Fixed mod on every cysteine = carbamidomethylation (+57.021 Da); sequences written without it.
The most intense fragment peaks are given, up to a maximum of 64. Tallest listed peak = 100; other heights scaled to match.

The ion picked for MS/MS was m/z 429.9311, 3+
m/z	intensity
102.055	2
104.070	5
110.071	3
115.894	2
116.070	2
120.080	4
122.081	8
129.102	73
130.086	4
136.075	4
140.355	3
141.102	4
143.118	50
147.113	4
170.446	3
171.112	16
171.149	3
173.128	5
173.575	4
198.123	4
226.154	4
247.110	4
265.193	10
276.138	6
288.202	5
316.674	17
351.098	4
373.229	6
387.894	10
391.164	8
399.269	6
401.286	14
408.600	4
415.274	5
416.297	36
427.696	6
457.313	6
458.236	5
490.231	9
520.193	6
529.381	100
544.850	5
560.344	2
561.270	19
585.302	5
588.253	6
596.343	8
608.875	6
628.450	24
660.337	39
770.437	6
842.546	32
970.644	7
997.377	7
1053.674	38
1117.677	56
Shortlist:
  AVM(ox)KDVVLIRK, almost certain
PTMs: oxidation on M3 | Elemental formula: C57H106N16O15S | Theoretical neutral mass: 1286.7744 Da | Mass error: -2.3 ppm | Backbone bonds with an ion: 9 of 10 | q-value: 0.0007 | Taxon: Homo sapiens | Precursor neutral mass: 1286.771 Da | Order taken from the database: I9-R10
Peak assignments: 129.102 -> y1-H2O | 130.086 -> y1-NH3 | 143.118 -> a2 | 147.113 -> y1 | 171.112 -> b2 | 247.110 -> int. VM(ox) | 265.193 -> y4^2+ | 276.138 -> int. M(ox)K | 373.229 -> y9^3+ | 391.164 -> int. M(ox)KD | 399.269 -> y3-NH3 | 408.600 -> prec-CH4SO^3+ | 416.297 -> y3 | 490.231 -> int. VM(ox)KD | 529.381 -> y4 | 561.270 -> b5 | 596.343 -> b6-CH4SO | 608.875 -> y10^2+ | 628.450 -> y5 | 660.337 -> b6 | 842.546 -> y7 | 970.644 -> y8 | 1053.674 -> y9-CH4SO | 1117.677 -> y9

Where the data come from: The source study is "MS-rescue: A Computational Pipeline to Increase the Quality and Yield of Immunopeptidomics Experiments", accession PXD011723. Source organism: Homo sapiens. No protease was used to prepare these peptides. Mass spectrometer: Orbitrap Fusion Lumos.